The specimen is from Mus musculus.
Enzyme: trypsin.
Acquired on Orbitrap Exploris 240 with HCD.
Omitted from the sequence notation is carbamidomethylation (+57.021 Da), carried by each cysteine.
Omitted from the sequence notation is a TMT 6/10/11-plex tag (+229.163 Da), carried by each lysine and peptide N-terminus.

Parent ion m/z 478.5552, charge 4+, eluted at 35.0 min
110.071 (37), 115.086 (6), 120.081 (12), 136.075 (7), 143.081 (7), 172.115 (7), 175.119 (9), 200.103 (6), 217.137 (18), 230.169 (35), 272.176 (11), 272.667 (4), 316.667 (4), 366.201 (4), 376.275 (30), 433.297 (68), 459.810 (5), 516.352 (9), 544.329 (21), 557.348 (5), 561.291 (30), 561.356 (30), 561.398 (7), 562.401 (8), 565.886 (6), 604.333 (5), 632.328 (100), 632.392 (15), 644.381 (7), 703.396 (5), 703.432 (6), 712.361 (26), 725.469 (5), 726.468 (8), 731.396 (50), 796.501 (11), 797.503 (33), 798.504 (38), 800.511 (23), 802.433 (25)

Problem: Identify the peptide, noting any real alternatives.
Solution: EVVSHVIKQGK
Conf.: firm, 99%

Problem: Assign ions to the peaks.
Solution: 110.071 (imm(H)), 230.169 (cleaved tag), 272.667 (y3-NH3^2+), 376.275 (y1), 433.297 (y2), 459.810 (y4^2+), 516.352 (y5^2+), 544.329 (y3-NH3), 557.348 (b3), 561.356 (y3), 565.886 (y6^2+), 644.381 (b4)

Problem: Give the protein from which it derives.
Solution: 4-hydroxyphenylpyruvate dioxygenase (Hpd, P49429), residues 56 to 66.